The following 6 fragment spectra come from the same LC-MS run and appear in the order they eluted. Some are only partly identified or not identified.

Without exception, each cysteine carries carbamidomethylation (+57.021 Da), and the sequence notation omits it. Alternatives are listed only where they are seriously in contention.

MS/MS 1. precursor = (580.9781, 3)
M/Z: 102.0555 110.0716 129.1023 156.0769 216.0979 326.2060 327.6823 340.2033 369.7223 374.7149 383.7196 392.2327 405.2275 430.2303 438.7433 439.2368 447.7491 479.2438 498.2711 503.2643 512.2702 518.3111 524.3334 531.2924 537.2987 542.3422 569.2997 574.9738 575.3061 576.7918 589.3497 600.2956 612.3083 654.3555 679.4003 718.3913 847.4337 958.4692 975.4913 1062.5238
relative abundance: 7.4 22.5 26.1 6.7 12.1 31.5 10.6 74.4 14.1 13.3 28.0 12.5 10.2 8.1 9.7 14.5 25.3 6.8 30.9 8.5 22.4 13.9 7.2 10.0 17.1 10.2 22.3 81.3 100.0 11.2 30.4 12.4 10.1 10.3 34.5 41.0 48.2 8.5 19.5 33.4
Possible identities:
- SGRKIHSQEEALRVM - 99%
Molecular formula: C72H125N25O23S; Precursor error: +1.4 ppm; Neutral mass: 1739.912 Da; Order not shown by the fragments: S1-I5, R13-M15
Explained peaks:
405.2275: y3
518.3111: y4
589.3497: y5
718.3913: y6
847.4337: y7
975.4913: y8
1062.5238: y9
600.2956: y10++
542.3422: b5
679.4003: b6
340.2033: b6++
383.7196: b7++
447.7491: b8++
512.2702: b9++
576.7918: b10++
612.3083: b11++
958.4692: y8-NH3
479.2438: y8-H2O++
524.3334: b5-H2O
374.7149: b7-H2O++
438.7433: b8-H2O++
439.2368: b8-NH3++
503.2643: b9-H2O++
574.9738: precursor-H2O+++
575.3061: precursor-NH3+++
216.0979: int SQ
102.0555: imm. E
110.0716: imm. H

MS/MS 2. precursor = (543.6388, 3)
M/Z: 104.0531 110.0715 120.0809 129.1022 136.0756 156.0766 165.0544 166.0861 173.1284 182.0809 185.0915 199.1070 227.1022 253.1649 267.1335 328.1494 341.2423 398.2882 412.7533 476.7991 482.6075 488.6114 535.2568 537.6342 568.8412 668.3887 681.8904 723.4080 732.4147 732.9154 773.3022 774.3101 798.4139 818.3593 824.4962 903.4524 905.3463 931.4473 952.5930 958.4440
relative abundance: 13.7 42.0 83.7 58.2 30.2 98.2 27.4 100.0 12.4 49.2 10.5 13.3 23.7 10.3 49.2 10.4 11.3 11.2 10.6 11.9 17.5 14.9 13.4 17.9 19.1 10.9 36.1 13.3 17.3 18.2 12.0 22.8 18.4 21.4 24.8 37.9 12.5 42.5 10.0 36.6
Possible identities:
- IRKPTLDKPSPETF - 90%
Molecular formula: C74H121N19O22; Precursor error: +0.7 ppm; Neutral mass: 1627.895 Da; Order not shown by the fragments: I1-K3, P4-D7, P9-S10, P11-E12
Explained peaks:
166.0861: y1
267.1335: y2
398.2882: b3
824.4962: b7
412.7533: b7++
952.5930: b8
476.7991: b8++
568.8412: b10++
681.8904: b12++
732.4147: b13++
253.1649: b2-NH3
723.4080: b13-H2O++
537.6342: precursor-H2O+++
328.1494: int PET
120.0809: imm. F
732.9154: b13++ isotope

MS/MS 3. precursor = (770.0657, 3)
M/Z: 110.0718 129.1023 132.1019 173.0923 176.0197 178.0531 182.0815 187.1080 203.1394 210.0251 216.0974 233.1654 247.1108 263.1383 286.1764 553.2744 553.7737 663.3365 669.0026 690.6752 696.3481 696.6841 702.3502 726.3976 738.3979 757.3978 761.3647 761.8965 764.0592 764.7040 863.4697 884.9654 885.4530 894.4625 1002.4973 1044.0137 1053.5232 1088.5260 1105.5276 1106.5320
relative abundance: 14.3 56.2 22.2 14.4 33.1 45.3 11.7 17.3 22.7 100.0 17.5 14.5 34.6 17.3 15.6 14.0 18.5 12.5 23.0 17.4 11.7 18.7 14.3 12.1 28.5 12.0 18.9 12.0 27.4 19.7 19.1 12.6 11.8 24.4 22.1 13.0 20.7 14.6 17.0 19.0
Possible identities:
- TNLKDRVKSLQTDSSNTDTAL as its M+1 isotope - 90%
Molecular formula: C94H163N29O38; Neutral mass: 2307.175 Da (M+1 peak); Order not shown by the fragments: T1-N2, L3-N16, T17-D18
Explained peaks:
132.1019: y1
203.1394: y2
216.0974: b2
894.4625: b16++
1002.4973: b18++
1088.5260: b20++
286.1764: y3-H2O
885.4530: b16-H2O++
1044.0137: b19-H2O++
764.0592: precursor-NH3+++

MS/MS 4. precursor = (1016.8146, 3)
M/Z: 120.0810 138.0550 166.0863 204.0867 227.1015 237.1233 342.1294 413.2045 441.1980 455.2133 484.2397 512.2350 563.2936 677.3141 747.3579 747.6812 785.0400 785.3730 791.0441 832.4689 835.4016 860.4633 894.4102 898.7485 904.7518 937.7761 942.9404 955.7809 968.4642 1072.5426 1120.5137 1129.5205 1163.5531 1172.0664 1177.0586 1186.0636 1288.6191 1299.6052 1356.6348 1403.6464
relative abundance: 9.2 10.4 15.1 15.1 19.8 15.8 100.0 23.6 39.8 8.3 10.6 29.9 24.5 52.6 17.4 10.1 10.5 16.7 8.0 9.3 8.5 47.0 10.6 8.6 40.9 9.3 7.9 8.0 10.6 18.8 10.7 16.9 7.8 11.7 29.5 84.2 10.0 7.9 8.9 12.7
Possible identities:
- SRTAFPSLPDTDDHKTDNTGTLPEDVAF as its M+1 isotope - 90%
Molecular formula: C131H199N35O49; Neutral mass: 3047.422 Da (M+1 peak); Order not shown by the fragments: S1-F5, P6-L8, P9-D10, T11-D12, H14-D17, N18-T21, P23-D25
Explained peaks:
166.0863: y1
237.1233: y2
677.3141: y6
1163.5531: y11
563.2936: b5
860.4633: b8
1072.5426: b10
1288.6191: b12
1403.6464: b13
942.9404: b17++
1129.5205: b21++
1186.0636: b22++
1356.6348: b25++
1120.5137: b21-H2O++
1177.0586: b22-H2O++
832.4689: a8
227.1015: int PE
342.1294: int PED
413.2045: int SLPD
441.1980: int PEDV
455.2133: int LPED
512.2350: int PEDVA
120.0810: imm. F

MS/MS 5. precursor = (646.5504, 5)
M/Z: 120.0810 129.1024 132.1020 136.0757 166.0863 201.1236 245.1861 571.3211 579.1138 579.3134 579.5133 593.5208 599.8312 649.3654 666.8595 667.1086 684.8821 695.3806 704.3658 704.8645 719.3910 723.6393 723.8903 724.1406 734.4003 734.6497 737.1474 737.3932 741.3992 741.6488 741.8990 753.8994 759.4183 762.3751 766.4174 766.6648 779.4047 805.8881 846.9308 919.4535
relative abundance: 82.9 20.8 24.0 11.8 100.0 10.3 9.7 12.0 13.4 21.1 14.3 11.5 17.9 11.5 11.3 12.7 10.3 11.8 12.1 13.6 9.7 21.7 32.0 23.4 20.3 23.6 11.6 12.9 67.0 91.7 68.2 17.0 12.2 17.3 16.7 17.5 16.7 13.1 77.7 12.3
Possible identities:
- VGSKTREGVVQGVASVAEKTKEQASHLGGAVF as its M+2 isotope - 60%
Neutral mass: 3227.716 Da (M+2 peak)
Explained peaks:
166.0863: y1
571.3211: b11++
599.8312: b12++
649.3654: b13++
684.8821: b14++
719.3910: b15-H2O++
129.1024: a2
120.0810: imm. F

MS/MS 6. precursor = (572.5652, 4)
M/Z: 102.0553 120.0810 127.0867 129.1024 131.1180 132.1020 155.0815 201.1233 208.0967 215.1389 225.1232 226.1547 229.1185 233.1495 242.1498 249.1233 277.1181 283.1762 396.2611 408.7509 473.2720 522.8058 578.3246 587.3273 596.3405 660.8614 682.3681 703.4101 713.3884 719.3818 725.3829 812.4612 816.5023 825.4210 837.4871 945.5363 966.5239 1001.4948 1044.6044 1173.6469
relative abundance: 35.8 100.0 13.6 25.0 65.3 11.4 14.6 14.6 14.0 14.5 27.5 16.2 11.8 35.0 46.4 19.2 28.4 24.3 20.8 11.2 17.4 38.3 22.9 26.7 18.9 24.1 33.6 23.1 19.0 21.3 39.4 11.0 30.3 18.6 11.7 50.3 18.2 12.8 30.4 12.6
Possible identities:
- LQGPKIAEEFEVELERGKTL as its M+1 isotope - 99%
Molecular formula: C102H168N26O33; Neutral mass: 2286.232 Da (M+1 peak); Order not shown by the fragments: L1-Q2, G3-I6, A7-E8, E15-K18
Explained peaks:
132.1020: y1
233.1495: y2
703.4101: y6
408.7509: y7++
945.5363: y8
473.2720: y8++
1044.6044: y9
522.8058: y9++
1173.6469: y10
587.3273: y10++
660.8614: y11++
725.3829: y12++
825.4210: y14++
682.3681: y18+++
242.1498: b2
837.4871: b8
966.5239: b9
215.1389: y2-H2O
201.1233: y4-NH3++
578.3246: y10-H2O++
225.1232: b2-NH3
127.0867: int GP-CO
155.0815: int GP
226.1547: int PK
229.1185: int EV
249.1233: int EF-CO
277.1181: int EF
283.1762: int GPK
396.2611: int GPKI
102.0553: imm. E
120.0810: imm. F

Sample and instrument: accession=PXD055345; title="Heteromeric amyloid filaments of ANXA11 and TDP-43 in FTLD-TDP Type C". The biological source of the sample is Homo sapiens. Recorded for this sample: material: prefrontal cortex, sarkosyl-insoluble filament extract; clinical group: FTLD-TDP type C; extract: sarkosyl-insoluble, chymotrypsin digest; fraction: 3. Proteins were cut into peptides with chymotrypsin. The fragmentation method was HCD, and the measurements were made on Q Exactive Plus.